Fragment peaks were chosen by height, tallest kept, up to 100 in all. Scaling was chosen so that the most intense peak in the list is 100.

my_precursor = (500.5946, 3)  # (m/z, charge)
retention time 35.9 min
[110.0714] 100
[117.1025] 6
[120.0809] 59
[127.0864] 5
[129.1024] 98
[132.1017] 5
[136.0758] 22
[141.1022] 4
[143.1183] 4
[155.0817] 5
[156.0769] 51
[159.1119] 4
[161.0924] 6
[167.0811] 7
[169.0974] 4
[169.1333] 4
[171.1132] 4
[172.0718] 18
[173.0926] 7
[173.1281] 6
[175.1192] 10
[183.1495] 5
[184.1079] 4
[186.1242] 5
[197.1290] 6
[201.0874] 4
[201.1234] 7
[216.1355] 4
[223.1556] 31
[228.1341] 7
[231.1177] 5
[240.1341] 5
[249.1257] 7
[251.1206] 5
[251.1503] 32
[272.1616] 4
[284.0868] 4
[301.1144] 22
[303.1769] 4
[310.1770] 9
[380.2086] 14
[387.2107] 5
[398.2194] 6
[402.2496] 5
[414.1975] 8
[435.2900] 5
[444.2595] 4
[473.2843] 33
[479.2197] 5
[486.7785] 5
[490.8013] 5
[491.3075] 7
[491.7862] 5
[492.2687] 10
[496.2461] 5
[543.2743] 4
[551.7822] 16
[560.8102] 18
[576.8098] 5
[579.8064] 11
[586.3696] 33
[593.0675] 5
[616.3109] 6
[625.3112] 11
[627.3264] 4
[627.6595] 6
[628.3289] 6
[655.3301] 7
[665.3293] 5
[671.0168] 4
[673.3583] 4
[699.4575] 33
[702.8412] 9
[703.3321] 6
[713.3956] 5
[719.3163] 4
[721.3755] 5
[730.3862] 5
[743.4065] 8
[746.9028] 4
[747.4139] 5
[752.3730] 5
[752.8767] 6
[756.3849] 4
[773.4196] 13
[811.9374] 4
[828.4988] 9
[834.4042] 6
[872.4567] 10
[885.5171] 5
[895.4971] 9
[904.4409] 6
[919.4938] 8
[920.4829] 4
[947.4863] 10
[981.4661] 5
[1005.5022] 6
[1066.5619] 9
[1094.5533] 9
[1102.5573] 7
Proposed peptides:
1) HLFPTMPRHNLH | 0.99
Chemical formula: C68H102N22O15S; Calculated mass: 1498.7616 Da; Intensity explained: 34%; Measured neutral mass: 1498.762 Da
Peak identities: 156.0769 [y1], 773.4196 [y6], 387.2107 [y6^2], 1005.5022 [y8], 1102.5573 [y9], 551.7822 [y9^2], 625.3112 [y10^2], 251.1503 [b2], 398.2194 [b3], 616.3109 [b10^2], 756.3849 [y6-17], 543.2743 [y9-17^2], 380.2086 [b3-18], 223.1556 [a2], 110.0714 [immonium H], 120.0809 [immonium F]

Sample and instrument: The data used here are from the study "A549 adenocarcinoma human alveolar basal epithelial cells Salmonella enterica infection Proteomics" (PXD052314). The study covers Escherichia coli and Homo sapiens. Sample conditions: strain: A549; material: cells. Data were acquired on peptides that had not been treated with a protease. Instrument and fragmentation method: Orbitrap Exploris 480, HCD.